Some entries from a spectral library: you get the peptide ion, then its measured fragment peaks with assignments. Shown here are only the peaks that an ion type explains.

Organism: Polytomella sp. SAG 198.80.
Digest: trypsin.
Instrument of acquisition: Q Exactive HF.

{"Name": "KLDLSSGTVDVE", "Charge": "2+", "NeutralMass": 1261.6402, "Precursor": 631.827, "mz": [148.061, 247.130, 470.297, 557.331, 644.361, 701.377, 774.433, 784.424, 802.432, 873.510, 883.486, 901.493, 998.512, 1016.525], "int": [44, 33, 45, 60, 50, 63, 20, 209, 268, 64, 28, 68, 134, 999], "ann": ["y1", "y2", "b4", "b5", "b6", "b7", "a8", "b8-H2O", "b8", "a9", "b9-H2O", "b9", "b10-H2O", "b10"]}
Estimated confidence: 99%